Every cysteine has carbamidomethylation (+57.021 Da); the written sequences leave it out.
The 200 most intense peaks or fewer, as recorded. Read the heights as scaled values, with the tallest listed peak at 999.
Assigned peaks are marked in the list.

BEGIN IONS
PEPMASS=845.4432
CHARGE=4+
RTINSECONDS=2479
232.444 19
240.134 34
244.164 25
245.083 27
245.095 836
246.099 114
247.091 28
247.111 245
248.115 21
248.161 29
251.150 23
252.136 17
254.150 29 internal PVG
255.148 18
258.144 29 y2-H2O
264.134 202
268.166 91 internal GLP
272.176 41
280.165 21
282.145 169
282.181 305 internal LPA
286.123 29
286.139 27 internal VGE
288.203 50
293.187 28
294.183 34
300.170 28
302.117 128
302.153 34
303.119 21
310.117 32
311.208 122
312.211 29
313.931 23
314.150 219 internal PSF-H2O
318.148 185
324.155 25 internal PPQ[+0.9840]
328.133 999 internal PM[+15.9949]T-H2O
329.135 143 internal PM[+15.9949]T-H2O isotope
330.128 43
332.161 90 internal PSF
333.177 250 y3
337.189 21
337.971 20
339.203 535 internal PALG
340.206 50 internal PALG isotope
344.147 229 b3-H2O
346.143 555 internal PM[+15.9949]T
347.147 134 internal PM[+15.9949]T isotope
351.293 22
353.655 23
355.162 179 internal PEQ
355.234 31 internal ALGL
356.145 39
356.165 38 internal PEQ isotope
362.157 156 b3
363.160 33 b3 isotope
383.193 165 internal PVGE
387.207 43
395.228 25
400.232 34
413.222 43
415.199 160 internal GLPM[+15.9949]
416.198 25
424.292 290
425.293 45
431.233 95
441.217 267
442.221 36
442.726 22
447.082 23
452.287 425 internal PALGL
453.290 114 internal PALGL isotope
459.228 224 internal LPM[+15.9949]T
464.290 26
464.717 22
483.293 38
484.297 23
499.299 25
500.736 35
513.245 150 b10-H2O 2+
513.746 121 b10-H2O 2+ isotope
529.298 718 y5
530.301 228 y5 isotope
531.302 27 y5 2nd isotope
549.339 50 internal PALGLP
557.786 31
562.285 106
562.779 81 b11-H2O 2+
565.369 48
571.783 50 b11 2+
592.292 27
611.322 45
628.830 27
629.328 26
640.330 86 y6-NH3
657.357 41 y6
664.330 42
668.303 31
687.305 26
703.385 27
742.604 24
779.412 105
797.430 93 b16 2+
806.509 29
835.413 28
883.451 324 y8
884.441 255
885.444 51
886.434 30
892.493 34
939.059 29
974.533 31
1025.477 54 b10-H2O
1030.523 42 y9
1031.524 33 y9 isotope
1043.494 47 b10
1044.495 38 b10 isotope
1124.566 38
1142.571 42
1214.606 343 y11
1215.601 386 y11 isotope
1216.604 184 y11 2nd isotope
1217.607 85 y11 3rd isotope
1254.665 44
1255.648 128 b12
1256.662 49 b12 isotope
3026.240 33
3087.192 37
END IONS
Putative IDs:
* SHHPPQ[+0.9840]GTVTVLPALGLPM[+15.9949]TLPSFPEQPVGEK, probability 80%
* other, probability 20%
Neutral mass: 3377.744 Da

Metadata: Conditions of this sample: organism: Vibrio anguillarum. Digestion enzyme: trypsin. Which instrument and fragmentation? Q Exactive and HCD.